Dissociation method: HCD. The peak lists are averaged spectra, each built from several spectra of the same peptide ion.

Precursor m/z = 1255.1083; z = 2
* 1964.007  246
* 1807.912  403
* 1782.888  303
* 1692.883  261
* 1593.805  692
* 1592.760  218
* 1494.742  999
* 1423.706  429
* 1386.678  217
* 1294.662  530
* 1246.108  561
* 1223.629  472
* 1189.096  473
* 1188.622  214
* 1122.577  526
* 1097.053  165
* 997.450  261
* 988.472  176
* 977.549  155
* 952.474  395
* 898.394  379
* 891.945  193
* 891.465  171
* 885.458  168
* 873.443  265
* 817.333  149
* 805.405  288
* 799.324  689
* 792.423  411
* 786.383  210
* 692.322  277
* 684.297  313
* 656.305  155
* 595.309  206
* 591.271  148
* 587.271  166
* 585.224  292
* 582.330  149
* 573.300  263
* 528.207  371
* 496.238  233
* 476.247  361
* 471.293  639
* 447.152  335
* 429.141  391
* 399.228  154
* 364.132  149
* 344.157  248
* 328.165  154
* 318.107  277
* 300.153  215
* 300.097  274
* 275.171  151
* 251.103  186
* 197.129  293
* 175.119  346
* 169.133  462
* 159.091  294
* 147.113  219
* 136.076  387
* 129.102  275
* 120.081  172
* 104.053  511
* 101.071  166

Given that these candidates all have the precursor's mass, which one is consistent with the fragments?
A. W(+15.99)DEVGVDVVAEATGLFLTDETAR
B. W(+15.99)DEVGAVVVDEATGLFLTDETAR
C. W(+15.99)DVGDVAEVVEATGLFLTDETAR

Final answer: A, W(+15.99)DEVGVDVVAEATGLFLTDETAR. Compare the matched b and y ions: 18 for A, 13 for B and 11 for C.

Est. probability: 99%
Ions assigned: 1494.742: y14 | 1593.805: y15 | 799.324: b7-H2O | 1246.108: parent-H2O++ | 1294.662: y12 | 1122.577: y10 | 1223.629: y11 | 1423.706: y13 | 1807.912: y17 | 952.474: y8 | 429.141: b3-H2O | 898.394: b8-H2O | 528.207: b4-H2O | 476.247: y4 | 175.119: y1 | 447.152: b3 | 684.297: b6-H2O | 159.091: imm W | 585.224: b5-H2O | 805.405: y7 | 318.107: b2 | 692.322: y6 | 300.097: b2-H2O | 1692.883: y16 | 1964.007: y19 | 300.153: internal VAE | 120.081: imm F | 399.228: internal VVAE | 817.333: b7 | 591.271: y5